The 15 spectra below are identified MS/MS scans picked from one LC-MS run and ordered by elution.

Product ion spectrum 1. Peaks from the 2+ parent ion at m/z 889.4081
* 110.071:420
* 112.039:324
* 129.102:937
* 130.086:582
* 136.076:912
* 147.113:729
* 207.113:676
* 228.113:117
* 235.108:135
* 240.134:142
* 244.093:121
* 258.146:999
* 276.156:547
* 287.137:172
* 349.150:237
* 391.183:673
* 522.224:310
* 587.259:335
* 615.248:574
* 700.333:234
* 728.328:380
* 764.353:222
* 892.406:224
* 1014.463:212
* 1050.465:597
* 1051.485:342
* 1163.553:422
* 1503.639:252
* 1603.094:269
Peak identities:
110.071 → H immonium
129.102 → y1-H2O
130.086 → y1-NH3
136.076 → Y immonium
147.113 → y1
207.113 → a2
235.108 → b2
244.093 → internal-NE
258.146 → y2-H2O
276.156 → y2
287.137 → internal-GTQ
349.150 → b3
391.183 → y3
522.224 → y4
587.259 → a5
615.248 → b5
728.328 → b6
764.353 → y6
892.406 → y7
1014.463 → b9
1050.465 → y9
1163.553 → y10
Call: YANEHLGTQIEMDEK
Reliability: firm

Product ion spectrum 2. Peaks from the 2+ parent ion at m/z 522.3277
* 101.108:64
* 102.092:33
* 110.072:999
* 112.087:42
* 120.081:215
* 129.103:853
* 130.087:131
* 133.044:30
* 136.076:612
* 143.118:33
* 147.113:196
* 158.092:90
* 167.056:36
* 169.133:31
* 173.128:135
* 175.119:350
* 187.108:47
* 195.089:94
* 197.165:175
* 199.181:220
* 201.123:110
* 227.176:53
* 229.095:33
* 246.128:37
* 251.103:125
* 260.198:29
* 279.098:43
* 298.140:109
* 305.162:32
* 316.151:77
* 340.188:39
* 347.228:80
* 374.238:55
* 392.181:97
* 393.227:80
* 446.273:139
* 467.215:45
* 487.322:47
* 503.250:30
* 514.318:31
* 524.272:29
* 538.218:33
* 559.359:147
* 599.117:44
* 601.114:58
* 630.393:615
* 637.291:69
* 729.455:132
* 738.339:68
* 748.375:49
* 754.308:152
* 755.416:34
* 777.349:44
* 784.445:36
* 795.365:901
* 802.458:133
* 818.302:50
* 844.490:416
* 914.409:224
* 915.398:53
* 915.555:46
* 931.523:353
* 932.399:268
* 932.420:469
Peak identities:
101.108 → a1
129.103 → y1-H2O
130.087 → y1-NH3
147.113 → y1
260.198 → y2
347.228 → y3
393.227 → y7-NH3++
784.445 → b7
802.458 → y7
915.555 → y8
Call: KIIDNISLK
Reliability: good
Another precursor seems to contribute: ISDVAITAVR (2+, m/z 522.81): y1 175.119, b2 201.123, b3 316.151, y4 446.273, y5 559.359, y6 630.393, y8 844.490, y9 931.523

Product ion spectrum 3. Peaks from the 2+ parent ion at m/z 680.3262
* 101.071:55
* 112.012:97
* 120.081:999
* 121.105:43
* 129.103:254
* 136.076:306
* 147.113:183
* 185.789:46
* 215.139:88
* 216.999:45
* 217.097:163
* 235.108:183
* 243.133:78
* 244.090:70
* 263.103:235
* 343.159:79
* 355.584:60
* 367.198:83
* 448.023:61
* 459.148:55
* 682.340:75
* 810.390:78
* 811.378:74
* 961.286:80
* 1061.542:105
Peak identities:
101.071 → Q immonium
120.081 → F immonium
129.103 → y1-H2O
136.076 → Y immonium
147.113 → y1
235.108 → a2
263.103 → b2
343.159 → internal-VQD
367.198 → y3
682.340 → y6
Call: FDSTVQDVTGYK
Reliability: good

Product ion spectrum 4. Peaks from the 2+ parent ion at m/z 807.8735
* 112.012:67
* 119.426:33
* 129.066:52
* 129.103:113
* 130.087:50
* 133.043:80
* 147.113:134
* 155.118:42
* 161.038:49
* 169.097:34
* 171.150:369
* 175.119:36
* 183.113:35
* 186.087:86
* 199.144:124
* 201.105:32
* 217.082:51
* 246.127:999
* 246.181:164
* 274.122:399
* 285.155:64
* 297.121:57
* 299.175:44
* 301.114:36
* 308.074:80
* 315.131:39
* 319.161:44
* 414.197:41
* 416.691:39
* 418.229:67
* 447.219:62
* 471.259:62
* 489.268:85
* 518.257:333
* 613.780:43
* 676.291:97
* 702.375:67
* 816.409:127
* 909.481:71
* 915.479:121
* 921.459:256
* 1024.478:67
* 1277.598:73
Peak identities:
129.066 → internal-AG
129.103 → y1-H2O
130.087 → y1-NH3
133.043 → a1
147.113 → y1
169.097 → internal-PA
246.127 → a2
246.181 → y2
274.122 → b2
308.074 → internal-C[Carbamidomethyl]M[Oxidation]
418.229 → y4
471.259 → y5-H2O
489.268 → y5
921.459 → y9
Call: C[Carbamidomethyl]ILC[Carbamidomethyl]M[Oxidation]PATYAGDVK
Reliability: good
Another precursor seems to contribute: VVEGQSVVNAIAQGDK (2+, m/z 807.43): b2 199.144, y3 319.161, y4 447.219, y5 518.257, y7 702.375

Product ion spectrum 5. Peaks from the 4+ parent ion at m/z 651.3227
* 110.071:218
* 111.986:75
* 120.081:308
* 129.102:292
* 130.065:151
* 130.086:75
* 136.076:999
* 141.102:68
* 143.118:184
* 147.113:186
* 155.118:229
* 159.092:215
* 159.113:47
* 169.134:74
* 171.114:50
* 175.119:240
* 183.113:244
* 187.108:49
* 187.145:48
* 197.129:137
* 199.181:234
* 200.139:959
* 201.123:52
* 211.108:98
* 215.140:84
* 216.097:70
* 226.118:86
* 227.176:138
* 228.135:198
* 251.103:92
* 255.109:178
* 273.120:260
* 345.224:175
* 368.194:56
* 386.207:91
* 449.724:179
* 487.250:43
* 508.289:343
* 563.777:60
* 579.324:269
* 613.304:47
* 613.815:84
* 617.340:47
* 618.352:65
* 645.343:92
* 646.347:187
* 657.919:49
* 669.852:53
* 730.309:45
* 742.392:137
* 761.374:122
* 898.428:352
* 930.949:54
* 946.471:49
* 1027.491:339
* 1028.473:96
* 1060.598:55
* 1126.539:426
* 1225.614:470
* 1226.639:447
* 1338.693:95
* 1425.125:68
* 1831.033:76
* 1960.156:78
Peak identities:
136.076 → Y immonium
159.092 → W immonium
175.119 → y1
345.224 → y3
368.194 → b3-NH3
508.289 → y4
579.324 → y5
645.343 → b5
742.392 → y6
930.949 → b16++
1027.491 → y18-NH3++
Call: LRDM[Oxidation]IWTDDKPVTSADYAYGIR
Reliability: good

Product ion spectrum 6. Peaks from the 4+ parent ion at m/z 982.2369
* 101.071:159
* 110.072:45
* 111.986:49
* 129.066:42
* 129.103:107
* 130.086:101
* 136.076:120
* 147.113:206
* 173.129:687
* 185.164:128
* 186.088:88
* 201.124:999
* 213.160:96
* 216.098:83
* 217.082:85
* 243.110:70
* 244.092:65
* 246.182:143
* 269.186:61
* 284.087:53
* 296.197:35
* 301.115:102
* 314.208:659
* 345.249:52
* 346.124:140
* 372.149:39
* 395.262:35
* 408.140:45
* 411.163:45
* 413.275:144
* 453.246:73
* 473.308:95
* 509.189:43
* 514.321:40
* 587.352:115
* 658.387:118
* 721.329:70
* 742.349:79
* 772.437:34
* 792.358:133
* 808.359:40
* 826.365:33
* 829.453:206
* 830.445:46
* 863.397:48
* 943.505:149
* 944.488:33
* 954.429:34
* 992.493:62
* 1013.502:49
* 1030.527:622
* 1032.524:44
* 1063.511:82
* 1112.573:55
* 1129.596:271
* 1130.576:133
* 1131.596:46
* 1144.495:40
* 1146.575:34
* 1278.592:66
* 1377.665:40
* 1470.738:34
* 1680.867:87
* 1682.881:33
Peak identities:
101.071 → Q immonium
110.072 → H immonium
129.066 → internal-AG
129.103 → y1-H2O
130.086 → y1-NH3
136.076 → Y immonium
147.113 → y1
173.129 → y3++
185.164 → internal-VL-CO
186.088 → internal-GQ
201.124 → b2
213.160 → internal-VL
216.098 → internal-SQ
217.082 → internal-TD
243.110 → internal-NQ
244.092 → internal-QD
246.182 → y2
296.197 → b3-H2O
301.115 → internal-GQD
314.208 → b3
345.249 → y3
346.124 → internal-TDE
372.149 → internal-AGQD
395.262 → b4-H2O
408.140 → internal-DEY
411.163 → internal-ADSH
413.275 → b4
453.246 → internal-PLGNA
473.308 → y4
509.189 → internal-TDEY
514.321 → b5
587.352 → y5
658.387 → y6
772.437 → y7
829.453 → y8
943.505 → y9
944.488 → y19-NH3++
992.493 → b9
1013.502 → y10-NH3
1030.527 → y10
1112.573 → y11-NH3
1129.596 → y11
Call: TVLVTDEYAGQDGASQSLADSHPLGNAVVSNGNANQVVK
Reliability: good

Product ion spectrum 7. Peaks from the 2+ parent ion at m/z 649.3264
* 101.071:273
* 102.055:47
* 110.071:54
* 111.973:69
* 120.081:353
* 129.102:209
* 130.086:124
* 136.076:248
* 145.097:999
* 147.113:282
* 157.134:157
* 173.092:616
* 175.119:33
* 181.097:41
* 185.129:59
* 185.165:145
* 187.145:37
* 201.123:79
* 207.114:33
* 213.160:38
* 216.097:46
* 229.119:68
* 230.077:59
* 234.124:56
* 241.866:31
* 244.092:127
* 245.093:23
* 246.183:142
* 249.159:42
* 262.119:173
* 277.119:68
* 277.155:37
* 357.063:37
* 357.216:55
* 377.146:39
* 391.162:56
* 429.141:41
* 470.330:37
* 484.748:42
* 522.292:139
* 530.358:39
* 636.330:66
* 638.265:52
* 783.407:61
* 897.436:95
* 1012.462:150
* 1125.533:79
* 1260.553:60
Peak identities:
102.055 → E immonium
120.081 → F immonium
129.102 → y1-H2O
130.086 → y1-NH3
145.097 → a2
147.113 → y1
157.134 → internal-AL-CO
173.092 → b2
185.129 → internal-AL
201.123 → internal-LD-CO
229.119 → internal-LD
230.077 → internal-DN
234.124 → internal-NF-CO
246.183 → y2
262.119 → internal-NF
277.119 → internal-FE
357.216 → y3-H2O
377.146 → internal-DNF
391.162 → internal-NFE
522.292 → y4
636.330 → y5
783.407 → y6
897.436 → y7
1012.462 → y8
Call: TALDNFNFEVK
Reliability: firm

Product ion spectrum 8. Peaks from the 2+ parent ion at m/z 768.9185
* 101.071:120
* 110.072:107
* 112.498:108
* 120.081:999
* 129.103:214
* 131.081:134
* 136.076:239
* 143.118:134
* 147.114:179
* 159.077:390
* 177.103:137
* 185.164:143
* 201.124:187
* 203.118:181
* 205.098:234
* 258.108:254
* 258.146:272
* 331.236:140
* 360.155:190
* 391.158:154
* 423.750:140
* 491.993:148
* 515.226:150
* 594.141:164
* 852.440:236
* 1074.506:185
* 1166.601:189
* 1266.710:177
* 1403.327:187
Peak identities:
120.081 → F immonium
129.103 → y1-H2O
131.081 → a2
147.114 → y1
159.077 → b2
201.124 → internal-IS
258.146 → b3
331.236 → y3
852.440 → y8
1166.601 → y11
Call: SAVISNISFSAEALK
Reliability: good

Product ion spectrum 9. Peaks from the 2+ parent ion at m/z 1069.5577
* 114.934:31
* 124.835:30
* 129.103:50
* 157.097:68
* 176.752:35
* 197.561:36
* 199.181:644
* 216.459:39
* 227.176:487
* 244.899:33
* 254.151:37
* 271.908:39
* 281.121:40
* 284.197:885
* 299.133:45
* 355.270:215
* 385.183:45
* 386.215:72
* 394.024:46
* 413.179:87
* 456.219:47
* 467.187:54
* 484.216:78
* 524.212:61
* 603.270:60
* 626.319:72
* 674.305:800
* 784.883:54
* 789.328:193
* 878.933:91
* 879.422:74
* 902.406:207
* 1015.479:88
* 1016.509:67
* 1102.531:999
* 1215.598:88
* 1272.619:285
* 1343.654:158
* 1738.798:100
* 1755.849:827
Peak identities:
129.103 → internal-GV-CO
157.097 → internal-GV
199.181 → a2
227.176 → b2
254.151 → internal-GVP
284.197 → b3
299.133 → internal-PSN
386.215 → y4
413.179 → internal-PSNN
484.216 → internal-PSNNA
603.270 → y6
674.305 → y7
789.328 → y8
902.406 → y9
1015.479 → y10
1102.531 → y11
1215.598 → y12
1272.619 → y13
1343.654 → y14
1738.798 → y18-NH3
1755.849 → y18
Call: IIGVPSNNAGISILDAGC[Carbamidomethyl]GPGR
Reliability: firm

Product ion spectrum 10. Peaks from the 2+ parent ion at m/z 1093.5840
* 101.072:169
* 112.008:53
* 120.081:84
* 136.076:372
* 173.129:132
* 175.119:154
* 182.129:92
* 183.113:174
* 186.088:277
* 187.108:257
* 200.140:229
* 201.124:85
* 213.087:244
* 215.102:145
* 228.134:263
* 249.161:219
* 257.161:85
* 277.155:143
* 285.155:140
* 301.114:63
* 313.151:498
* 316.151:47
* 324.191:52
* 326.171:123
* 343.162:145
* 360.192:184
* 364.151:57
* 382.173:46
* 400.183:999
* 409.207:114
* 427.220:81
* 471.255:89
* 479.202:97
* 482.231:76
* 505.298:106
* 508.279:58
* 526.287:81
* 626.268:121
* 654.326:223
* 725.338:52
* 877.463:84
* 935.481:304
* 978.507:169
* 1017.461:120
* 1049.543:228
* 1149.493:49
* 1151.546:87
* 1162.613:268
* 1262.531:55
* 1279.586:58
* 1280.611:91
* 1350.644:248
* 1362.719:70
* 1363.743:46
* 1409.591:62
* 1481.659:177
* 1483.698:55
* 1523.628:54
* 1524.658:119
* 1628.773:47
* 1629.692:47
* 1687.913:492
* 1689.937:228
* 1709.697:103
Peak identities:
101.072 → Q immonium
187.108 → a2
215.102 → b2
285.155 → internal-VQG
316.151 → internal-SEV
326.171 → internal-PDI
343.162 → b3
382.173 → b4-H2O
400.183 → b4
427.220 → internal-PDIT
482.231 → b5-NH3
505.298 → y5
526.287 → internal-PDITV
877.463 → y9
978.507 → y10
1049.543 → y11
1687.913 → y17
Call: DVQGVPDITVLATGSEVSTAVK
Reliability: good

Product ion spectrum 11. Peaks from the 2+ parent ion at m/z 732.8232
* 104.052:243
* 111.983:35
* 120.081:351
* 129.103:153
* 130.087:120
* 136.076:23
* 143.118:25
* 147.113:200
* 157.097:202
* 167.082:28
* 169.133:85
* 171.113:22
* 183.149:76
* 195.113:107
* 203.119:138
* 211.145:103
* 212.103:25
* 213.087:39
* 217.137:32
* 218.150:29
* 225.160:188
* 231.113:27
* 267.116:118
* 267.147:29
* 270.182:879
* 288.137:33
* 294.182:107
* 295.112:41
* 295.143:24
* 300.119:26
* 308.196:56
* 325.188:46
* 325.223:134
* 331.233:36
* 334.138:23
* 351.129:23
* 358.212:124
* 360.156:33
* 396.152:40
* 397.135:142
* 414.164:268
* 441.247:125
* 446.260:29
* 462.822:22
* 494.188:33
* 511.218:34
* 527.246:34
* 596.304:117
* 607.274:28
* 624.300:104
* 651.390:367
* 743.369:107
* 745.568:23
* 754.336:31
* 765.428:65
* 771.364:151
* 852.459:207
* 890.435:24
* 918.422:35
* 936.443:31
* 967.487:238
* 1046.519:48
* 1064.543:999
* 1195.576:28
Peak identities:
104.052 → M immonium
120.081 → F immonium
129.103 → y1-H2O
130.087 → y1-NH3
147.113 → y1
218.150 → y2
231.113 → b2-CH4SO
267.116 → a2
295.112 → b2
331.233 → y3
360.156 → b3-CH4SO
446.260 → y4
Call: M[Oxidation]FEDDFFADLAK
Reliability: good

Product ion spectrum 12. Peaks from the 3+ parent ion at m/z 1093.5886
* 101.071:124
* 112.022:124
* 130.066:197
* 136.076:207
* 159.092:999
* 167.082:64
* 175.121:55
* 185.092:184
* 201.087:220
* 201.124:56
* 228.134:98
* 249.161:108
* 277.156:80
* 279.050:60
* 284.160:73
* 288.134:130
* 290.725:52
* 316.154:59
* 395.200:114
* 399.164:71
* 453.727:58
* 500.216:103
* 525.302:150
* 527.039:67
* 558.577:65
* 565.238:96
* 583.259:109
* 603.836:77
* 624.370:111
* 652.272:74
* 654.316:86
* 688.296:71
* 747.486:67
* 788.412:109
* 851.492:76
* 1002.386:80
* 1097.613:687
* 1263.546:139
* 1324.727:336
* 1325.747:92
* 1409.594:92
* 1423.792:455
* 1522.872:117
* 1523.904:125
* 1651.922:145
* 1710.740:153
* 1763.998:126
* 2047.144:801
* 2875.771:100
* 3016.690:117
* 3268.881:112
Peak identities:
101.071 → Q immonium
159.092 → W immonium
185.092 → internal-PS
228.134 → internal-VQ
288.134 → internal-TW
399.164 → b3-H2O
500.216 → b4-H2O
688.296 → b6-H2O
788.412 → y6
1097.613 → y9
1324.727 → y11
1423.792 → y12
1522.872 → y13
1763.998 → y15
2047.144 → y18
Call: ETWTTSVAEVQPSVLQVVNLPLVERPVC[Carbamidomethyl]K
Reliability: good

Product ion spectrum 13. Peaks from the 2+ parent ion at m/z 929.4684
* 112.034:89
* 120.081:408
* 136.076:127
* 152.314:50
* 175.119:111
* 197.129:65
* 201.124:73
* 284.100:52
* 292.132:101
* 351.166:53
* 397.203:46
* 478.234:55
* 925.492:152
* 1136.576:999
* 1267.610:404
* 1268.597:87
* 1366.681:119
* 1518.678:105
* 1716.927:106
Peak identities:
120.081 → F immonium
136.076 → Y immonium
175.119 → y1
201.124 → b2
1136.576 → y10
1267.610 → y11
1366.681 → y12
Call: LSSGFVMPDLSLYAAMR
Reliability: good

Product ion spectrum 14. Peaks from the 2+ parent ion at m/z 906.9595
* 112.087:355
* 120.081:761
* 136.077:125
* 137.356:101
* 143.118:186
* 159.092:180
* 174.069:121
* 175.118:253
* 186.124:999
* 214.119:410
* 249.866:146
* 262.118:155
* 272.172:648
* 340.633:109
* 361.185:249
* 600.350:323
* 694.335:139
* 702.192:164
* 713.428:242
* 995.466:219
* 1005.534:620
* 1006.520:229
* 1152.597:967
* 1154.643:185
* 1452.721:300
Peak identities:
112.087 → R-NH3 immonium
120.081 → F immonium
136.077 → Y immonium
159.092 → W immonium
175.118 → y1
186.124 → a2
214.119 → b2
262.118 → internal-FN
272.172 → y2
361.185 → b3
600.350 → y5
713.428 → y6
1005.534 → y8
1152.597 → y9
1452.721 → y11
Call: NVFNWFYEISQIPR
Reliability: firm

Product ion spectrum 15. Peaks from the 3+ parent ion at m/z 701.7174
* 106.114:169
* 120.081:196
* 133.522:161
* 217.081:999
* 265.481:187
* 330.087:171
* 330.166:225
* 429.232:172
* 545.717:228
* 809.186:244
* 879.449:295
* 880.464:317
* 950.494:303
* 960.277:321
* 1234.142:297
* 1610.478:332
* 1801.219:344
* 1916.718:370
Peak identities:
120.081 → F immonium
217.081 → b2
330.166 → b3
429.232 → b4
879.449 → y7
950.494 → y8
Call: SELVTPTGAAILATIVDEFR
Reliability: good

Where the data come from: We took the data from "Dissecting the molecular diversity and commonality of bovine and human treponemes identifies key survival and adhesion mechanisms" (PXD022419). Recorded for this sample: organism: Treponema pedis; material: cell pellet. For digestion, trypsin was used. The mass spectrometer used for acquisition was Q Exactive.